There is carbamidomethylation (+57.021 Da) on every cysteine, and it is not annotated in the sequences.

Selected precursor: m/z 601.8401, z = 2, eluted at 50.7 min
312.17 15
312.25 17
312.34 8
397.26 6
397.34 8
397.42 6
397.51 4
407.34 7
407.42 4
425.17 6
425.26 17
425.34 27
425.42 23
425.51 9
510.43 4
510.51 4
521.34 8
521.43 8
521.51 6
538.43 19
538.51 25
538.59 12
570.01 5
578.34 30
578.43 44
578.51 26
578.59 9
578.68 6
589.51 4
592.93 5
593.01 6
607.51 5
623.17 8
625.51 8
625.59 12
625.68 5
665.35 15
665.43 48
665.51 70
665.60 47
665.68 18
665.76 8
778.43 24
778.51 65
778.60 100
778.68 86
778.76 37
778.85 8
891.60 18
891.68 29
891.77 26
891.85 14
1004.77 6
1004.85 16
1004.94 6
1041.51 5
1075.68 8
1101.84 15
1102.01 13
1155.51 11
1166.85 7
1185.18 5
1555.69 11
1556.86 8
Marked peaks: y5 = 521.43; y6 = 578.43; y7 = 665.51; y8 = 778.60; y9 = 891.68; y10 = 1004.85; y11 = 1101.84; b3 = 312.25; b4 = 425.34; b5 = 538.51; b6 = 625.59; b4-H2O = 407.34; b6-H2O = 607.51; a4 = 397.34; a5 = 510.43; precursor-H2O^2+ = 593.01
Proposed sequence: TPLIISGGTSTR
Certainty: fairly high, 90%
Mods: none
Theoretical neutral mass: 1201.6667 Da
Error: -0.8 ppm
Intensity explained: 35%
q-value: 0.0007
Protein: Protein translocase subunit SecA (secA, Q6MUE3)
Location: 211-222
Neutral mass: 1201.666 Da
Order taken from the database: G8-R12

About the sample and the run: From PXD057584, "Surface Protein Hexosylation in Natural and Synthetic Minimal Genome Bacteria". Organisms in this study: Mycoplasmoides genitalium G37 and Mycoplasma mycoides subsp. capri str. GM12. The sample: strain: JCVI-Syn3A; material: membrane-enriched cell fraction; genotype: synthetic minimal genome; medium: SP4 medium with 3 mg/mL maltose; time: stationary phase; extract: trypsin/Lys-C digest, C18 cleanup. For digestion, trypsin was used. Instrument: LTQ Orbitrap Velos Pro. Fragments were measured at unit resolution, so match them within 0.5 m/z.